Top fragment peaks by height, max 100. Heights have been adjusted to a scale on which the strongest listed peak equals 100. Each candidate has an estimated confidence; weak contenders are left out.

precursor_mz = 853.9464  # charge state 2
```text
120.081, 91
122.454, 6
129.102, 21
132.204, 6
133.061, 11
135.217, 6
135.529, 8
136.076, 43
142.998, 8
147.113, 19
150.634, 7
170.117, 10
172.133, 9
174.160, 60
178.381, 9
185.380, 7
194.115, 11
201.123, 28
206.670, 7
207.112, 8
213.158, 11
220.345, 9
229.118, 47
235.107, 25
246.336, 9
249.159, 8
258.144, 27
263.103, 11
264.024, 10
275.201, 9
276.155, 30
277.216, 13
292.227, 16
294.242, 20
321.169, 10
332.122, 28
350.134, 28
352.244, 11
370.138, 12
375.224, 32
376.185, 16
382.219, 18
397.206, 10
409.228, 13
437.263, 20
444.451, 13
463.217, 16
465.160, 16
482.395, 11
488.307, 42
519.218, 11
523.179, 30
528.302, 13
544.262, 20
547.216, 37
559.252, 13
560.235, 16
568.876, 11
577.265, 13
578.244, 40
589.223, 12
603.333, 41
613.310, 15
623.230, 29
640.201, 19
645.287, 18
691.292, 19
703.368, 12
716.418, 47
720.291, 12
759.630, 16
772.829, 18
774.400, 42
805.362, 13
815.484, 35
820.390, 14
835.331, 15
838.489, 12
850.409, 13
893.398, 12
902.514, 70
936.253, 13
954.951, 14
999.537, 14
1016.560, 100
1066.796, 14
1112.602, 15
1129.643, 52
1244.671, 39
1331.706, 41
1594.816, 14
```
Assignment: LDFSDLNSVIDIVEK
Confidence: 99%
Mods: none; Elemental formula: C76H123N17O27; Monoisotopic mass: 1705.8774 Da; Precursor mass error: +0.5 ppm; Bonds covered: 13 of 14; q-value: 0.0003; Observed mass: 1705.878 Da; Stretches of unproven order: L1-D2
Annotated peaks: {"y9": 1016.560, "imm F": 120.081, "y8": 902.514, "y10": 1129.643, "y6": 716.418, "b2": 229.118, "y4": 488.307, "y12": 1331.706, "y5": 603.333, "b5": 578.244, "y11": 1244.671, "y7": 815.484, "y3": 375.224, "y2": 276.155, "int. DFS-H2O": 332.122, "int. DFS": 350.134, "a2": 201.123, "y2-H2O": 258.144, "int. FS": 235.107, "y1-H2O": 129.102, "y1": 147.113, "int. DFSD": 465.160, "b5-H2O": 560.235, "b4": 463.217, "b3": 376.185, "y9-NH3": 999.537, "int. VI": 213.158, "int. DF": 263.103, "int. FS-CO": 207.112}

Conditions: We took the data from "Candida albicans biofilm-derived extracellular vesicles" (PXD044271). The sample was prepared from Candida albicans. Sample conditions: strain: SC5314; material: biofilm-derived extracellular vesicles; medium: RPMI 1640 with HEPES; time: 48 h biofilm growth. Enzyme: trypsin. Mass spectrometer: Q Exactive HF.